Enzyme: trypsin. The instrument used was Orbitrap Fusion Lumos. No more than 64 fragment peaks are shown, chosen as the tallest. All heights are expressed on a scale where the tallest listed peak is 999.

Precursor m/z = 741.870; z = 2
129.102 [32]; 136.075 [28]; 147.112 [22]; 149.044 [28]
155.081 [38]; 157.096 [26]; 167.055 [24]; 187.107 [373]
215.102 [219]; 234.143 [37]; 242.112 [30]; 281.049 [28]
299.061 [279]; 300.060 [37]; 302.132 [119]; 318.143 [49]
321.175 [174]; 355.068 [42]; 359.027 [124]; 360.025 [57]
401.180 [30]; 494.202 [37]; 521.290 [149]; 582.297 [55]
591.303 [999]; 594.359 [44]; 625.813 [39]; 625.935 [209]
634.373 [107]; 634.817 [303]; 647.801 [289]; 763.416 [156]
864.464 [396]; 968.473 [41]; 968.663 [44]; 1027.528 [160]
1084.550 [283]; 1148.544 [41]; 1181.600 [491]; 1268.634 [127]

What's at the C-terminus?
That is lysine (K).

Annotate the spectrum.
147.112: y1 +K; 234.143: y2 +S; 321.175: y3 +S; 521.290: y5 +SI; 634.373: y6 +L; 763.416: y7 +E; 864.464: y8 +T; 1027.528: y9 +Y; 1084.550: y10 +G; 1181.600: y11 +P; 591.303: y11^2+; 1268.634: y12 +S; 634.817: y12^2+; 215.102: b2 +DV; 302.132: b3 +S; 129.102: y1-18; 582.297: y11-18^2+; 625.813: y12-18^2+; 187.107: a2; 155.081: int(PG); 242.112: int(SPG); 318.143: int(PGY); 136.075: Imm-Y

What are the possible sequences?
1. DVSPGYTELSISSK: 99%

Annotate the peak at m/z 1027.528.
The peak at m/z 1027.528 is the ion y9, which here means the last 9 residues (YTELSISSK), charge 1+.

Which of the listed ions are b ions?
b2 and b3.